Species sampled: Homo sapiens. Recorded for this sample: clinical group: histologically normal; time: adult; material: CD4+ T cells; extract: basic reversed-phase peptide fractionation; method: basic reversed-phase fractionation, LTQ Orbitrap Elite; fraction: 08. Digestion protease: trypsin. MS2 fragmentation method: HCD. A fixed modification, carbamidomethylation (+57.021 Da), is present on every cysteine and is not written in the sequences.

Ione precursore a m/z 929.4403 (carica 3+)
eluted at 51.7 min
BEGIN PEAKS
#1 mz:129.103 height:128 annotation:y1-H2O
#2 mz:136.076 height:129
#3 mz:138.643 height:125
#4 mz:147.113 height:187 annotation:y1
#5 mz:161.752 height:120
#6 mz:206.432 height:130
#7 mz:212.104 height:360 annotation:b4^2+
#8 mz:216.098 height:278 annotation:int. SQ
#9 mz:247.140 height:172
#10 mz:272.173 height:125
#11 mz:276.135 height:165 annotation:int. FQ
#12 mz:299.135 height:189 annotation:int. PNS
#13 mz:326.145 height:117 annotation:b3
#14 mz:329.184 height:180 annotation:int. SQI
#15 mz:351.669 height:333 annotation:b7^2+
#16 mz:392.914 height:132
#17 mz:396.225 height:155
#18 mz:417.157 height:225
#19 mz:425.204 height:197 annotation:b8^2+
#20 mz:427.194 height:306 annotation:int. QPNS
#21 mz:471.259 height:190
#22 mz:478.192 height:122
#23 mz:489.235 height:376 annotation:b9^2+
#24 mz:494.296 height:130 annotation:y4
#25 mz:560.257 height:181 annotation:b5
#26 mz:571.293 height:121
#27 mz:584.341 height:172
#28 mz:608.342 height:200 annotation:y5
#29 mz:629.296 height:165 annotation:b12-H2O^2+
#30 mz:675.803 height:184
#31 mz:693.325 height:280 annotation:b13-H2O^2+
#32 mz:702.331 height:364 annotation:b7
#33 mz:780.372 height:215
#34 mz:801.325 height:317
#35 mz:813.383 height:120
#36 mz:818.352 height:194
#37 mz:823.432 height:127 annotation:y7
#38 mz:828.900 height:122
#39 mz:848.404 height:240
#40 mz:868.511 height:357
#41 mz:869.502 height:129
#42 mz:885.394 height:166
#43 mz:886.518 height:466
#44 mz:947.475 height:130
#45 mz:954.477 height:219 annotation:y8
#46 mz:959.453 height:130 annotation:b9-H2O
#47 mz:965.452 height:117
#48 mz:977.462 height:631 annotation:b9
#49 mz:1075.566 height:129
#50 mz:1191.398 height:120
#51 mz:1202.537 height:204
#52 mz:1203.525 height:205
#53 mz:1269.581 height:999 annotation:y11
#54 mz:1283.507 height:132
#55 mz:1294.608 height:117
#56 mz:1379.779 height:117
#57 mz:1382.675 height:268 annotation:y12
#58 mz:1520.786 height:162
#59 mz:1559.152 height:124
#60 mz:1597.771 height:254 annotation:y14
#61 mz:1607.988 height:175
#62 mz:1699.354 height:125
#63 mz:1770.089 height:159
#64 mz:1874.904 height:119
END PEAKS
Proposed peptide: HSTPHAAFQPNSQIGEEMSQNSFIK at M+1
Estimated confidence: 90%
Formula: C120H181N35O40S
Cleavages seen: 14 of 24
Taxon: Homo sapiens
Neutral mass: 2785.299 Da (M+1 peak)